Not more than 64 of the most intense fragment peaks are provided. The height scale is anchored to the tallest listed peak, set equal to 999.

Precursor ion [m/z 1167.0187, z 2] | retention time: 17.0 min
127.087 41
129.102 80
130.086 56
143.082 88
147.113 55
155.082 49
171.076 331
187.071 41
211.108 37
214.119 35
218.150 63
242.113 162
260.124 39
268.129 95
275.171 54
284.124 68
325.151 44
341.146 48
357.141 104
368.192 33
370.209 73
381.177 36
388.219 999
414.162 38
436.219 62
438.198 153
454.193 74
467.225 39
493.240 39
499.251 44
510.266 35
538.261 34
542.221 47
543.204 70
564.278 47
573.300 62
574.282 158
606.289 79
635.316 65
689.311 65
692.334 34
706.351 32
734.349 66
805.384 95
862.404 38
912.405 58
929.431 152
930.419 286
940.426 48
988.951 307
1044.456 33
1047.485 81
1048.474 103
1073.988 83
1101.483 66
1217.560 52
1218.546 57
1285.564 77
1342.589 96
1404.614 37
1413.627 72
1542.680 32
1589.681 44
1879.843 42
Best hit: QQPPHGGGGGGGGGGGAAMDPASSGPSK, probability 60%
Precursor neutral mass: 2332.023 Da
Explained peaks: {"y1-H2O": 129.102, "y1-NH3": 130.086, "y1": 147.113, "int(SGP)": 242.113, "int(DPA)": 284.124, "y4-H2O": 370.209, "y4": 388.219, "b11-H2O": 912.405, "b11": 930.419, "b13": 1044.456, "y11": 1047.485, "b14": 1101.483}

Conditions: Sample: Homo sapiens. Sample conditions: material: Achilles tendon; extract: fascicle (laser capture). The peptides result from digestion with trypsin. Tandem mass spectra were obtained on Q Exactive.